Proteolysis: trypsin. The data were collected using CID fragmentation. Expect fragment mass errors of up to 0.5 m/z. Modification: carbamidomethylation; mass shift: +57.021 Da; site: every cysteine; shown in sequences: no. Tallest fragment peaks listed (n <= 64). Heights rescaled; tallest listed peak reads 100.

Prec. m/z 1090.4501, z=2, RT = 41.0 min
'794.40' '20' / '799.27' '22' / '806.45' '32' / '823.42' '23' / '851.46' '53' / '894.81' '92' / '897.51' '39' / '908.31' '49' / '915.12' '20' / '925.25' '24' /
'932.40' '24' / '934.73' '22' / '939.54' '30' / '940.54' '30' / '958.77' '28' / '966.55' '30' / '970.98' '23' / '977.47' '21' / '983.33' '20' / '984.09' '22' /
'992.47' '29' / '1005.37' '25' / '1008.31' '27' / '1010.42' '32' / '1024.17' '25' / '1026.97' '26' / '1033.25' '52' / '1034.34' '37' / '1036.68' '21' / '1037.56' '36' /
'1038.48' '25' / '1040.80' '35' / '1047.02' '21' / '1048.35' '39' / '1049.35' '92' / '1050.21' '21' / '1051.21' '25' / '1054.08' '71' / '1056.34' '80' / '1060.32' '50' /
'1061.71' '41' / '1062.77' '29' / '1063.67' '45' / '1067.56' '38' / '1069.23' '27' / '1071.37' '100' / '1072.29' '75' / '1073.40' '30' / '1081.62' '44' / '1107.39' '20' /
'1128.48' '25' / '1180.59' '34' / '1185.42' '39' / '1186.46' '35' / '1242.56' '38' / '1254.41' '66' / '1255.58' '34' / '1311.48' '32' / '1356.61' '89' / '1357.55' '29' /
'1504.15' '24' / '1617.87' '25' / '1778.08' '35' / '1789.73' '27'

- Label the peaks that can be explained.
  {"y10": 794.40, "y11 +G": 851.46, "y12 +G": 908.31, "y13 +Y": 1071.37, "y14 +G": 1128.48, "y15 +G": 1185.42, "y16 +G": 1242.56, "y18 +GG": 1356.61, "y21 +GGF": 1617.87, "y24(2+) +GGG": 894.81, "b11-H2O": 806.45, "b14-H2O": 977.47, "precursor-H2O(2+)": 1081.62, "y13 13C": 1072.29, "y15 13C": 1186.46, "y18 13C": 1357.55}

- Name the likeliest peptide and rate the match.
  GGGGYGGGGGFGGGGGYGGGGGGYGGGGR [99%]

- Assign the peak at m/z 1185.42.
  The peak at m/z 1185.42 is assigned to y15, which represents the last 15 residues (GGYGGGGGGYGGGGR), charge 1+.

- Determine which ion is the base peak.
  m/z 1071.37, ion y13, the last 13 residues (YGGGGGGYGGGGR), charge 1+.

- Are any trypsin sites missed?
  None were missed.